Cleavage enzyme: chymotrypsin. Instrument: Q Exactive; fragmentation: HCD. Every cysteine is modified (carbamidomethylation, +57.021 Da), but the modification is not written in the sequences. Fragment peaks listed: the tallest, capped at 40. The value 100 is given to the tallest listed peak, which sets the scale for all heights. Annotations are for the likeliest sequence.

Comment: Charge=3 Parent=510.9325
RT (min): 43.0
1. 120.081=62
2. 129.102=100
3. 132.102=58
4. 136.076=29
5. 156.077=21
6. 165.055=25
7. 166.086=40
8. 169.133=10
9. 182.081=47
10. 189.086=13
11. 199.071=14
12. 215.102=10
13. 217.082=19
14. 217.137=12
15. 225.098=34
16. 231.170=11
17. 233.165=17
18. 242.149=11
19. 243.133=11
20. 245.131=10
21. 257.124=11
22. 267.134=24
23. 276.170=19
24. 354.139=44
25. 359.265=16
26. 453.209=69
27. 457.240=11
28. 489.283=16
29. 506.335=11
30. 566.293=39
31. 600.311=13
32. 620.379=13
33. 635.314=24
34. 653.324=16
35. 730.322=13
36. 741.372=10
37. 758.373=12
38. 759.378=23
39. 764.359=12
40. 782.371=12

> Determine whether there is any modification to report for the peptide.
No, nothing to report.

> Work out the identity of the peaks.
132.102 [y1]; 231.170 [y2]; 359.265 [y3]; 506.335 [y4]; 620.379 [y5]; 225.098 [b2]; 354.139 [b3]; 453.209 [b4]; 566.293 [b5]; 653.324 [b6]; 782.371 [b7]; 635.314 [b6-H2O]; 764.359 [b7-H2O]; 189.086 [int. SE-CO]; 199.071 [int. SE-H2O]; 217.082 [int. SE]; 276.170 [int. FK]; 489.283 [int. NFKV]; 120.081 [Imm-F]

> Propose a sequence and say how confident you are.
SHEVLSEENFKVL, 0.99

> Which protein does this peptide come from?
Zinc finger CCCH-type antiviral protein 1 (ZC3HAV1, Q7Z2W4), residues 109 to 121.